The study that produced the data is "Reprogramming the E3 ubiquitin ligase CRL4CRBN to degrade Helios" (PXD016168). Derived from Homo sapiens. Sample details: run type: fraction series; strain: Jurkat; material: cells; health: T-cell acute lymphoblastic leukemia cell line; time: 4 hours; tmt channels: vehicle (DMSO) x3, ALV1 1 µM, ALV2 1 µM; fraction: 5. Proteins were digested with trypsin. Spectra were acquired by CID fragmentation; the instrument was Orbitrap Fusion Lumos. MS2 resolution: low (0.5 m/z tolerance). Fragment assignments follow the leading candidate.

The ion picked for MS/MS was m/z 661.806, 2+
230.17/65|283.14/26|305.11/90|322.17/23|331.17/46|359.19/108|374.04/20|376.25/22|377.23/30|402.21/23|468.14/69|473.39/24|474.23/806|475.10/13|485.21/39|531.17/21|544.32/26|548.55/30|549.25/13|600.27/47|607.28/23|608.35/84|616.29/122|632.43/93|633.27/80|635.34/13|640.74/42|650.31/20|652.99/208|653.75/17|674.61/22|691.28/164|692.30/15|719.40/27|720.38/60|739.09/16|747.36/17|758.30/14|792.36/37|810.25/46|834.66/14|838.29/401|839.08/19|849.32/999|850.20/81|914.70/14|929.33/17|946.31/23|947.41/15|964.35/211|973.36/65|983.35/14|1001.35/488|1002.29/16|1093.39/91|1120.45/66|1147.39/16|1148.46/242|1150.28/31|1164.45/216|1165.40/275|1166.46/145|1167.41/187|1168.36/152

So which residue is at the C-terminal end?
Arginine, written R.

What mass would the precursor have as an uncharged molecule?
1321.597 Da. Working: subtract the proton mass 1.00728 from the m/z, then multiply by 2.

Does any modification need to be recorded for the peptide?
Yes, this peptide has a TMT 6/10/11-plex tag on the N-terminus and carbamidomethylation on C4.

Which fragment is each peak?
| m/z | ion |
|---|---|
| 322.17 | y2 |
| 485.21 | y3 |
| 632.43 | y4 |
| 792.36 | y5 |
| 849.32 | y6 |
| 964.35 | y7 |
| 359.19 | b1 |
| 474.23 | b2 |
| 531.17 | b3 |
| 691.28 | b4 |
| 838.29 | b5 |
| 1001.35 | b6 |
| 1148.46 | b7 |
| 305.11 | y2-NH3 |
| 468.14 | y3-NH3 |
| 946.31 | y7-H2O |
| 983.35 | b6-H2O |
| 331.17 | a1 |
| 810.25 | a5 |
| 973.36 | a6 |
| 1120.45 | a7 |
| 652.99 | p-H2O++ |
| 475.10 | b2 M+1 |
| 692.30 | b4 M+1 |
| 850.20 | y6 M+1 |
| 1002.29 | b6 M+1 |

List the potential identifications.
1) (tmt)-EDGC(cam)FYFR, secure

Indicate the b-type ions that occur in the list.
b1, b2, b3, b4, b5, b6 and b7.